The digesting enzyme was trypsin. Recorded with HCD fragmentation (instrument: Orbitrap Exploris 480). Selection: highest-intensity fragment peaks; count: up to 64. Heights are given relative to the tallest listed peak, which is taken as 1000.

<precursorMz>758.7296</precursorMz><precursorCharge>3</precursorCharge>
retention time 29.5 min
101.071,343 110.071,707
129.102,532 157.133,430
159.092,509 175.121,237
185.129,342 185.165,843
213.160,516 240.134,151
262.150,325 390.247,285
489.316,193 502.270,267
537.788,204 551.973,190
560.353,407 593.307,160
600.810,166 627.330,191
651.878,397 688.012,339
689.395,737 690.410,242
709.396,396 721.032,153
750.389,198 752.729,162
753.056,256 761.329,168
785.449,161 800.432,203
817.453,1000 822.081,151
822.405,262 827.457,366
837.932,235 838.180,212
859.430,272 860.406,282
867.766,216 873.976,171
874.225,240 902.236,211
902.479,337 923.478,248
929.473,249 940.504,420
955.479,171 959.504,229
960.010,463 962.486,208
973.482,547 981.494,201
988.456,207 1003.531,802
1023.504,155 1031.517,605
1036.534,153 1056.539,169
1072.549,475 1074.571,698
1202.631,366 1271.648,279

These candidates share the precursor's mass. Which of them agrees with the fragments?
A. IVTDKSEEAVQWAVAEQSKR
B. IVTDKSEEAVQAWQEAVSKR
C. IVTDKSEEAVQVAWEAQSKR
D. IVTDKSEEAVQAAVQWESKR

Best fit: B

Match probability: 0.99
Ion assignments: y7 (817.453); a2 (185.165); y8 (1003.531); y6 (689.395); y9 (1074.571); y18^2+ (1031.517); b9 (973.482); b2 (213.160); imm W (159.092); b10 (1072.549); y5 (560.353); y10 (1202.631); imm Q (101.071); y18^3+ (688.012); y3 (390.247); b12 (1271.648); y15^2+ (859.430); y8^2+ (502.270); p-17^3+ (753.056); y16^2+ (923.478); y1 (175.121); y9^2+ (537.788); y7-17 (800.432); y4 (489.316); b6-17 (627.330); b9-18 (955.479); b11^2+ (600.810); p-18^3+ (752.729); y10-17^2+ (593.307); y19^3+ (721.032)